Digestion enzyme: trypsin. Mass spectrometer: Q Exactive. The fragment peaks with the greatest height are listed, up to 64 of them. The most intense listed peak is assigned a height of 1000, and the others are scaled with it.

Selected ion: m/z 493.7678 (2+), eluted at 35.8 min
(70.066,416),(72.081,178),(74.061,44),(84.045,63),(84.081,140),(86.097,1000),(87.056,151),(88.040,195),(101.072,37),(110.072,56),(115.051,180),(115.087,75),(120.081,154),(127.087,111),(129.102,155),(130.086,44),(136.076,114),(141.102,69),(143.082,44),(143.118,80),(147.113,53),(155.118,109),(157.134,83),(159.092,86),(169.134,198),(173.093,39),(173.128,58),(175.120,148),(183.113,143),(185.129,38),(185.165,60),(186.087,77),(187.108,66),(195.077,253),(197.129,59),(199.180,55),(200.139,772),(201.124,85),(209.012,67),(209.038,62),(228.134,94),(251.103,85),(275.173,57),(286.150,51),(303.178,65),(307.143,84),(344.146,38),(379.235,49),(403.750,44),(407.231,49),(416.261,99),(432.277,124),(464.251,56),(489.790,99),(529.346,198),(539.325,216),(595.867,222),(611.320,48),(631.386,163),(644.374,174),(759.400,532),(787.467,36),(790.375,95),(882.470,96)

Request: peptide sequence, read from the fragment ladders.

Since the precursor at m/z 493.7678 has charge 2+, its neutral mass is 985.521 Da.

y-ion ladder, read starting at the C-terminus, from H2O plus a proton (19.018):
y1 175.120: +156.102 = R
y2 303.178: +128.058 = Q
y3 416.261: +113.083 = L/I
y4 529.346: +113.085 = L/I
y5 644.374: +115.028 = D
y6 759.400: +115.026 = D
From the last y ion to the intact peptide (MH+): 227.13 = a mass that would fit A + R, or L/I + N, or Q + V

These steps get as far as (227.13 Da)DDLLQR, leaving the gaps open. Each L may be isoleucine.

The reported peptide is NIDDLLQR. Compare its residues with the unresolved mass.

- NI: calculated 227.127, observed 227.13
Total: 985.519 Da calculated, 985.521 Da from the precursor.

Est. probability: 0.99
Interpreted peaks:
Imm-Q-NH3: 84.045
Imm-L/I: 86.097
a1: 87.056
Imm-D: 88.040
Imm-Q: 101.072
y1: 175.120
a2: 200.139
b2: 228.134
y2-NH3: 286.150
y2: 303.178
int. IDD: 344.146
y3: 416.261
y4: 529.346
y5: 644.374
y6: 759.400